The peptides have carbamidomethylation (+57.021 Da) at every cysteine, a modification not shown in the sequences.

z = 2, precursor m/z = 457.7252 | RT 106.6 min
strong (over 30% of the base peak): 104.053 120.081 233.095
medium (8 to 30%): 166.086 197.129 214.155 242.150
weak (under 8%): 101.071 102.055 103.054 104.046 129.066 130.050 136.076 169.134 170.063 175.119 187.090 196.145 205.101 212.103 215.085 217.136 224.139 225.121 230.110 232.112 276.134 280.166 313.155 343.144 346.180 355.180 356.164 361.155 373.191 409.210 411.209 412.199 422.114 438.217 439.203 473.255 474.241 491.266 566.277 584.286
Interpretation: QIMTQFF
Conf.: high, 95%
Chemical formula: C43H63N9O11S; Monoisotopic mass: 913.4368 Da; Precursor error: -1.0 ppm; Share of listed intensity explained: 81%; Bonds covered: 5 of 6; Neutral mass: 913.436 Da; Peptide ends: one end was not made by the enzyme; Order not shown by the fragments: Q1-I2
Peak labels: 101.071 -> a1, 104.053 -> imm(M), 120.081 -> imm(F), 166.086 -> y1, 205.101 -> internal MT-28, 214.155 -> a2, 215.085 -> internal MT-18, 224.139 -> b2-18, 225.121 -> b2-17, 233.095 -> internal MT, 242.150 -> b2, 276.134 -> internal QF, 313.155 -> y2, 343.144 -> internal MTQ-18, 346.180 -> internal IMT, 355.180 -> b3-18, 356.164 -> b3-17, 361.155 -> internal MTQ, 373.191 -> b3, 474.241 -> b4, 584.286 -> b5-18

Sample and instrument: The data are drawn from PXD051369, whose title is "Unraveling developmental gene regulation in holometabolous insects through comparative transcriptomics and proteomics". Taxonomy: Bombyx mori. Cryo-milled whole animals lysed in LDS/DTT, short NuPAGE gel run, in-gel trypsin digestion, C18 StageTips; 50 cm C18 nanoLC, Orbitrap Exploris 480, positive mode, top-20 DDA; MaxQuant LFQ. Conditions of this sample: material: whole animal; time: egg, freshly laid (white); stage: egg. The digesting enzyme was trypsin. Precursors were fragmented using HCD; instrument: Orbitrap Exploris 480.